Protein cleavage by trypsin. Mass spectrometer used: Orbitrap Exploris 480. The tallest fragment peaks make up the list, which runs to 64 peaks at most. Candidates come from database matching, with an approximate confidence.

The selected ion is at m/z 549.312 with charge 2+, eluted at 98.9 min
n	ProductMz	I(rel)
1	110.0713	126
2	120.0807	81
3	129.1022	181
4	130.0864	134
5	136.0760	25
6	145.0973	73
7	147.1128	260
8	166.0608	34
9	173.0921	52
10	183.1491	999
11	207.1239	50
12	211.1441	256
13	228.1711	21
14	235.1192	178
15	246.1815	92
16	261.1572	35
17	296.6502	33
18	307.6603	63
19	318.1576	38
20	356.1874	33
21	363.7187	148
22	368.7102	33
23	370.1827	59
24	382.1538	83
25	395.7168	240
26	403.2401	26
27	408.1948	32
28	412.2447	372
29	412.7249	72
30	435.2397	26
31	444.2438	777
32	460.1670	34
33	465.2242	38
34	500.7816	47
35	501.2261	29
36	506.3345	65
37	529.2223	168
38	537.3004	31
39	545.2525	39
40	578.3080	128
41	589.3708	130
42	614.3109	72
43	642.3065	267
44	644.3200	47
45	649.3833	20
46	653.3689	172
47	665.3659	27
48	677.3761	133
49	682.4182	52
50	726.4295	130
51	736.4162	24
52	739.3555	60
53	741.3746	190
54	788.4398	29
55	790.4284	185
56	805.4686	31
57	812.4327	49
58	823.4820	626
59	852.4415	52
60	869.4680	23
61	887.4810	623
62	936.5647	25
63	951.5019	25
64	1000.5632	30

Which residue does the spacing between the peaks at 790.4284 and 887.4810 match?
Observed difference: 97.0526. Matching residue: proline (P). Residue mass: 97.0528.

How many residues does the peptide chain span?
Number of residues: 9.

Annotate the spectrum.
{"147.1128": "y1", "246.1815": "y2", "506.3345": "y4", "653.3689": "y5", "790.4284": "y6", "395.7168": "y6++", "887.4810": "y7", "444.2438": "y7++", "1000.5632": "y8", "500.7816": "y8++", "211.1441": "b2", "296.6502": "b5++", "739.3555": "b6", "370.1827": "b6++", "852.4415": "b7", "951.5019": "b8", "129.1022": "y1-H2O", "130.0864": "y1-NH3", "228.1711": "y2-H2O", "589.3708": "y5-CH4SO", "726.4295": "y6-CH4SO", "363.7187": "y6-CH4SO++", "823.4820": "y7-CH4SO", "412.2447": "y7-CH4SO++", "936.5647": "y8-CH4SO", "788.4398": "b7-CH4SO", "183.1491": "a2", "207.1239": "int PH-CO", "235.1192": "int PH", "261.1572": "int FI", "382.1538": "int PHM(+15.99)", "408.1948": "int M(+15.99)FI", "529.2223": "int PHM(+15.99)F", "545.2525": "int HM(+15.99)FI", "642.3065": "int PHM(+15.99)FI", "741.3746": "int PHM(+15.99)FIV", "110.0713": "immonium H", "120.0807": "immonium F"}

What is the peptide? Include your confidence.
* PLPHM(+15.99)FIVK	confident

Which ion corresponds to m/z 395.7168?
Assignment for m/z 395.7168: y6++, i.e. the last 6 residues (HMFIVK), charge 2+.

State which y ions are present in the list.
y1, y2, y4, y5, y6, y7 and y8.